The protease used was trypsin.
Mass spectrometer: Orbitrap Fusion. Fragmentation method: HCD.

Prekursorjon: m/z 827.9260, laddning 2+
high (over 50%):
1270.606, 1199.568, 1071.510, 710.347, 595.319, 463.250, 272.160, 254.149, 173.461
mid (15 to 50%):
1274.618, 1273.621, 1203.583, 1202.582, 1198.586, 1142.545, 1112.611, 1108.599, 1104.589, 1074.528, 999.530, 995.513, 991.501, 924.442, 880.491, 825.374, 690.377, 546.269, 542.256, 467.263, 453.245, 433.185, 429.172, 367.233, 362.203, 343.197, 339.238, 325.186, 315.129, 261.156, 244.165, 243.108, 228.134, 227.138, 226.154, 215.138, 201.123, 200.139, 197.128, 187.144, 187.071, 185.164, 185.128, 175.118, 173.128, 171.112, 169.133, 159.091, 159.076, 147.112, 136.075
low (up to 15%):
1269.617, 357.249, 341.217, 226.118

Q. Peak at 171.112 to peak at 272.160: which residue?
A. Difference 101.048, in line with threonine (T) (residue mass 101.048).

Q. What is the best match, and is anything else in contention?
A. IGTIAGAFVDN(+0.98)GYVTR
Probability: 99%

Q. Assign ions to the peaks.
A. 136.075 -> Imm-Y, 171.112 -> b2, 175.118 -> y1, 244.165 -> a3, 254.149 -> b3-H2O, 272.160 -> b3, 343.197 -> int. GTIA, 367.233 -> b4-H2O, 595.319 -> y5, 710.347 -> y6, 825.374 -> y7, 924.442 -> y8, 1071.510 -> y9, 1142.545 -> y10, 1199.568 -> y11, 1270.606 -> y12

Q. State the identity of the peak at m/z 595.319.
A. The ion observed at m/z 595.319 is y5. It represents the last 5 residues (GYVTR), charge 1+.